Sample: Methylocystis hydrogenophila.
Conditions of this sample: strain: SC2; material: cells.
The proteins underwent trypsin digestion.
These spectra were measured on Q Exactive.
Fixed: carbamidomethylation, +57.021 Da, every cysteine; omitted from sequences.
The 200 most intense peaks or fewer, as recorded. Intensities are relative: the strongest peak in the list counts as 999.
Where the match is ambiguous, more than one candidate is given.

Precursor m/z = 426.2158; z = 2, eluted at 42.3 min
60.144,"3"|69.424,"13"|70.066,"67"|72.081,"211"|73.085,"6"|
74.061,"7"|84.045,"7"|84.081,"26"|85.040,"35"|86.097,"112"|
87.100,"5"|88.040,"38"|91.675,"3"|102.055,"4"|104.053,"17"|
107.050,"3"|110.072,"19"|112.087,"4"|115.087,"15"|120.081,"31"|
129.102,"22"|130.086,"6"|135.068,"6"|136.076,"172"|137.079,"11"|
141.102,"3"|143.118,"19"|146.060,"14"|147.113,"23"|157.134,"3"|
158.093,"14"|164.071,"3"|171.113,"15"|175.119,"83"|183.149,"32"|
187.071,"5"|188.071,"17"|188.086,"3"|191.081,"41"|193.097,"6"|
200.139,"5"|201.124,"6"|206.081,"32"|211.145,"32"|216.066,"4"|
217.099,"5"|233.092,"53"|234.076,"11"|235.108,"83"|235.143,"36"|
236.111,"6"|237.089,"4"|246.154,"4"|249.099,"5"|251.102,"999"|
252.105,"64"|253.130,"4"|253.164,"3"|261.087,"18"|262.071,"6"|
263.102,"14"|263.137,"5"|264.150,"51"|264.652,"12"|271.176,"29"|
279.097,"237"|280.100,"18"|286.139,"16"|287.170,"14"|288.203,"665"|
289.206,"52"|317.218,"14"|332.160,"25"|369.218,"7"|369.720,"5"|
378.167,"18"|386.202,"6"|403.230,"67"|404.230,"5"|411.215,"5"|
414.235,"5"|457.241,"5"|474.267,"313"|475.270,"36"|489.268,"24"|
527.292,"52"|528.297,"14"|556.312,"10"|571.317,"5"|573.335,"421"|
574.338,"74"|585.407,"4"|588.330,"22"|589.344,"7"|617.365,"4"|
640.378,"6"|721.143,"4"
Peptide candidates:
- DYVADLR [98%]
PTMs: none; Chemical formula: C37H58N10O13; Mass error: -1.7 ppm; Share of listed intensity explained: 80%; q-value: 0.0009; Observed mass: 850.417 Da
Marked peaks:
a2 251.102
y2 288.203
y5 573.335
y4 474.267
b2 279.097
V immonium 72.081
Y immonium 136.076
L/I immonium 86.097
y1 175.119
y5 isotope 574.338
y3 403.230
a2 isotope 252.105
y2 isotope 289.206
a1 88.040
int(YV-CO) 235.143
y4 isotope 475.270
y2-NH3 271.176
int(VA-CO) 143.118
b2 isotope 280.100
b2-H2O 261.087
b3 378.167
int(VAD) 286.139
int(VA) 171.113
y1-NH3 158.093
y5^2 287.170
Y immonium isotope 137.079
y5-NH3 556.312
V immonium isotope 73.085
y3-NH3 386.202
y3 isotope 404.230
L/I immonium isotope 87.100
int(AD) 187.071
int(YV) 263.137
y4-NH3 457.241
R-NH3 immonium 112.087